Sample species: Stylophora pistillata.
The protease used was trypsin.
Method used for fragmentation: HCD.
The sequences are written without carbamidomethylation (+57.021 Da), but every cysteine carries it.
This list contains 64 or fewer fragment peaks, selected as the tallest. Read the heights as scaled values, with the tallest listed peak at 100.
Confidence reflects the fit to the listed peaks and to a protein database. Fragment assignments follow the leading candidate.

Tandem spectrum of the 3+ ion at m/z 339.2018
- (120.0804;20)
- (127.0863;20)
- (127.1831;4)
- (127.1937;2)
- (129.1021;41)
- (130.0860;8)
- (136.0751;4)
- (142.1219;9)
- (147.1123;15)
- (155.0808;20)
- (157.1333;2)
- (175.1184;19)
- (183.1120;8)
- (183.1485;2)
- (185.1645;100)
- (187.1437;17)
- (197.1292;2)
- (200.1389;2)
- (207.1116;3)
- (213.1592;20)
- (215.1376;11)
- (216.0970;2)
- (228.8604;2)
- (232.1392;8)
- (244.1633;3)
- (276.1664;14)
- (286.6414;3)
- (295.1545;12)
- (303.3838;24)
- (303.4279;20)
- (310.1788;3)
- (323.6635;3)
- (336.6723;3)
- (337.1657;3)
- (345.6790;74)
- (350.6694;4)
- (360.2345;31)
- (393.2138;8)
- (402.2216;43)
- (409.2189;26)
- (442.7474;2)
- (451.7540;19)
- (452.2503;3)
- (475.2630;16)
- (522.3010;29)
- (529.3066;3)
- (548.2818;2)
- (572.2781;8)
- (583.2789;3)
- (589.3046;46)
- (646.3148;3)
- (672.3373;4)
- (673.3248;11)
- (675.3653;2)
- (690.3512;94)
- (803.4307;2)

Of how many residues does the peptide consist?
9 residues.

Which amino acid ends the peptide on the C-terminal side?
Arginine, i.e. R.

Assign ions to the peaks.
y1+ at 175.1184, a2+ at 185.1645, int IT-CO at 187.1437, int IT-H2O at 197.1292, b2+ at 213.1592, int IT at 215.1376, int TN at 216.0970, y2+ at 232.1392, y5-NH3++ at 286.6414, y5++ at 295.1545, y6-H2O++ at 336.6723, y6-NH3++ at 337.1657, y6++ at 345.6790, y3+ at 360.2345, y7-H2O++ at 393.2138, y7++ at 402.2216, y8-H2O++ at 442.7474, y8++ at 451.7540, y4+ at 475.2630, y5-NH3+ at 572.2781, y5+ at 589.3046, y6-H2O+ at 672.3373, y6-NH3+ at 673.3248, y6+ at 690.3512, y7+ at 803.4307

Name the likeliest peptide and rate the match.
IVITNDKGR 99%